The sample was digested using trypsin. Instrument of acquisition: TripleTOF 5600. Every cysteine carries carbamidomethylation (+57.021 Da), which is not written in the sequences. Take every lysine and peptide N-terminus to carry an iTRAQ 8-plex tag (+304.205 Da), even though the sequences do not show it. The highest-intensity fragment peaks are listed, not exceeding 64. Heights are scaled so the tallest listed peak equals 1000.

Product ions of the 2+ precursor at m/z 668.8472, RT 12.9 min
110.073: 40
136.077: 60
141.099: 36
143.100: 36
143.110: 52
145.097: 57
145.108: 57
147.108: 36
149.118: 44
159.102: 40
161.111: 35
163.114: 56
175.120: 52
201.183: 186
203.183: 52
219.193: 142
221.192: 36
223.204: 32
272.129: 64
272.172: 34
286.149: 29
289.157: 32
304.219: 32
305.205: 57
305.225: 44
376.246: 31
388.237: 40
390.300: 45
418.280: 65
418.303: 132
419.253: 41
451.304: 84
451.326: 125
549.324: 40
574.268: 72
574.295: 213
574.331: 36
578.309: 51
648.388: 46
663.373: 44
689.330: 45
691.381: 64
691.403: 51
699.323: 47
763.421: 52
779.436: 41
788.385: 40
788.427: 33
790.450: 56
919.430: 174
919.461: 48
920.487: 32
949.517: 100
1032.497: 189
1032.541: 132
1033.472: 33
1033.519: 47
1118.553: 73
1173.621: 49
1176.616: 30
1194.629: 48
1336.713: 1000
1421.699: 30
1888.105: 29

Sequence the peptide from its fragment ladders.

Precursor: m/z 668.8472; charge: 2+; neutral mass: 1335.680 Da.

With water plus a proton (19.018) as the starting point, the y ladder from the C-terminus reads:
y1 175.120: +156.102 = R
y2 289.157: +114.037 = N
y3 388.237: +99.080 = V
y5 574.295: +186.058 = maybe A + D, or E + G; order not shown
y6 689.330: +115.035 = D
y7 788.385: +99.055 = V
y8 919.430: +131.045 = M
Delta mass, final y ion to intact peptide (MH+): 417.26 = L/I with the terminal +304.21

b series, N-terminal end first, starting from the mass of a proton (1.007):
b1 418.303: +417.296 = L/I with the terminal +304.21
b(n) 763.421: +345.118 = an unread stretch

Putting the steps together: LMVD[gap 186.058]VNR. This is not a full sequence. Each L may be isoleucine.

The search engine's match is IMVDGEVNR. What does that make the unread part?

The gap of 186.058 is GE, calculated 186.064.
Calculated mass 1335.712 Da; observed 1335.680 Da.

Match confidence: high
Peak identities: 175.120 [y1+], 289.157 [y2+], 388.237 [y3+], 574.295 [y5+], 689.330 [y6+], 788.385 [y7+], 919.430 [y8+], 418.303 [b1+], 763.421 [b4+], 390.300 [a1+]